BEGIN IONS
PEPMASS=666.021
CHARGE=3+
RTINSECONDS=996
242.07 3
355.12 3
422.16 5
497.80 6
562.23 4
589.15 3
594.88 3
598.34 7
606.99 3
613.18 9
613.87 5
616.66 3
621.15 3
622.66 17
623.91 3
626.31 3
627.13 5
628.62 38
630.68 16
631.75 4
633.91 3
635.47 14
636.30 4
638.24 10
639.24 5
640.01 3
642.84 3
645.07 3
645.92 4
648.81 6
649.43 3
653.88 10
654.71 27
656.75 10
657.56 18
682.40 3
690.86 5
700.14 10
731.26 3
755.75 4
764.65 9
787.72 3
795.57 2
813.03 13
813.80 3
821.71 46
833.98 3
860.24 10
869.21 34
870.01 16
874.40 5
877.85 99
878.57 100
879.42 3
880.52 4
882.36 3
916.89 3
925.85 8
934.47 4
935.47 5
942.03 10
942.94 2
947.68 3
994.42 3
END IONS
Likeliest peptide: IKINEEFKNNKSETSSK
ID confidence: high
Alternatives: none close
Modifications: none; Molecular formula: C85H142N24O31; Calculated monoisotopic mass: 1995.0273 Da; Share of listed intensity explained: 48%; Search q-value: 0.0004; Source protein: Complex III assembly factor LYRM7 (LYRM7, Q5U5X0); Location: 34-50; Stretches of unproven order: N10-K11, S12-E13, T14-K17
Fragment assignments: 242.07 b2, 422.16 y4, 497.80 y9 2+, 598.34 b5, 622.66 y16-H2O 3+ or y16-NH3 3+, 628.62 y16 3+, 635.47 y11 2+, 638.24 y6, 639.24 y6 isotope, 700.14 y12 2+, 764.65 y13 2+, 821.71 y14 2+, 869.21 y15-H2O 2+, 874.40 b7, 877.85 y15 2+, 880.52 y8, 942.03 y16 2+, 994.42 y9

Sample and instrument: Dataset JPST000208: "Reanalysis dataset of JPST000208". The sample under study is from Homo sapiens. The sample: material: cultured cells; health: colorectal cancer; mixed cell lines: SW480 (non-metastatic) and SW620 (metastatic). Protein digestion was performed with trypsin. Measured on LTQ Orbitrap Velos. MS2 resolution: low (0.5 m/z tolerance).